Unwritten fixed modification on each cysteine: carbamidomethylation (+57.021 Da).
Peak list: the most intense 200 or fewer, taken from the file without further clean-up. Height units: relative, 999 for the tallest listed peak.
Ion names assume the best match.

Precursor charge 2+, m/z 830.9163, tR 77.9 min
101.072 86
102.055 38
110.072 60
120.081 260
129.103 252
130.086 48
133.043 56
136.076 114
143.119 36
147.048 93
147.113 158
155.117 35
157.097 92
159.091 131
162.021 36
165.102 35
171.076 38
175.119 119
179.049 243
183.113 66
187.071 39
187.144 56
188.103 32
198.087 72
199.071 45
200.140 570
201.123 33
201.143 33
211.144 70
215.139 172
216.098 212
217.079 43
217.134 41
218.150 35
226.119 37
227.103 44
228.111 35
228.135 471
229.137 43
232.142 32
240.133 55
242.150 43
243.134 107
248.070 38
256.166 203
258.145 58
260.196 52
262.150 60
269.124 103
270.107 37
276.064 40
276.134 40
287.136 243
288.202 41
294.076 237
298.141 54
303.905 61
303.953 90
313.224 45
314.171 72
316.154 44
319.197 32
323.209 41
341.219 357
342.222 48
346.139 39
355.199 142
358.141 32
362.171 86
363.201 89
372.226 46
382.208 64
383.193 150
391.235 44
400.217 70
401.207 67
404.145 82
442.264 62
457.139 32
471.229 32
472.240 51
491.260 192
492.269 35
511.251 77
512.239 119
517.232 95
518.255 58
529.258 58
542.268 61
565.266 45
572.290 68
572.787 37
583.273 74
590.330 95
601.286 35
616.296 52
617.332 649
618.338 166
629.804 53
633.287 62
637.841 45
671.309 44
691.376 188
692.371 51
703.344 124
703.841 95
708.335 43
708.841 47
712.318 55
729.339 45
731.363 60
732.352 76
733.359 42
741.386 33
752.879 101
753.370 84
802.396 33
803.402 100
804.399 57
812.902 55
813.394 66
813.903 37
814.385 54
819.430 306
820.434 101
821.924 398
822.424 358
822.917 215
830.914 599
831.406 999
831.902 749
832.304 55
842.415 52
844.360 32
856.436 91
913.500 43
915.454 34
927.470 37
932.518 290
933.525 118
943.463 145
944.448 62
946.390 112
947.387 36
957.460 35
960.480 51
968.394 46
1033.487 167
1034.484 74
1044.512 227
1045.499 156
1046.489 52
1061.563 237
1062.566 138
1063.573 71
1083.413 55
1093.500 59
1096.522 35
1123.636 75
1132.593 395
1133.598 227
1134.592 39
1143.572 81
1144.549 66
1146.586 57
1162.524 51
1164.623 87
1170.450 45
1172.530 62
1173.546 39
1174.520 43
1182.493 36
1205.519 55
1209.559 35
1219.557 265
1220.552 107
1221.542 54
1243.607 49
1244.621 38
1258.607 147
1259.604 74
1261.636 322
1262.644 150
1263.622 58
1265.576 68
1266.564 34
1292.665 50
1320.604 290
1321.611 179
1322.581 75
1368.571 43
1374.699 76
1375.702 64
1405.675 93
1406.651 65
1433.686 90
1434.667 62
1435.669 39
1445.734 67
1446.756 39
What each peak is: 102.055 = E immonium, 129.103 = y1-18, 130.086 = y1-17, 147.113 = y1, 200.140 = a2, 201.143 = a2 isotope, 228.135 = b2, 229.137 = b2 isotope, 260.196 = y2, 313.224 = a3, 323.209 = b3-18, 341.219 = b3, 342.222 = b3 isotope, 358.141 = int PEM, 391.235 = y3, 442.264 = b4, 471.229 = int PEMI, 617.332 = y5, 618.338 = y5 isotope, 708.335 = y13-18^2+, 708.841 = y13-17^2+, 732.352 = y6, 733.359 = y6 isotope, 803.402 = y7, 804.399 = y7 isotope, 830.914 = precursor^2+, 1033.487 = y9, 1034.484 = y9 isotope, 1162.524 = y10, 1219.557 = y11, 1220.552 = y11 isotope, 1320.604 = y12, 1321.611 = y12 isotope, 1433.686 = y13
Suggested sequence: NLLTGETEADPEMIK
ID confidence: 90%
Error: +9.3 ppm
Matched intensity: 25%
Cleavages seen: 11 of 14
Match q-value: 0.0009
Source protein: Putative lipid scramblase CLPTM1 (Clptm1, Q8VBZ3)
Location: 210-224
Organism: Mus musculus
Neutral mass: 1659.818 Da
Order not shown by the fragments: N1-L2, T7-E8, P11-E12
Another precursor seems to contribute: GVVFDVTSGKEFYGR, charge 2, m/z 830.92; its peaks: 157.097 = b2, 175.119 = y1, 232.142 = y2, 256.166 = b3, 856.436 = y7, 943.463 = y8, 1044.512 = y9, 1258.607 = y11, 1405.675 = y12

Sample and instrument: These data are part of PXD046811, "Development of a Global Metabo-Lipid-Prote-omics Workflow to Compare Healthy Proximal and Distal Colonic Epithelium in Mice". Sample origin: Mus musculus. Proximal and distal colonic epithelium of healthy wild-type mice were compared using a combined metabolomics, lipidomics and proteomics workflow. Each colon region was sampled from four mice in three biopsies each. The proteomics data are label-free. Conditions of this sample: genotype: wild type; health: healthy. The protein sample was treated with trypsin for digestion. Spectra were acquired by HCD fragmentation; the instrument was Q Exactive HF-X.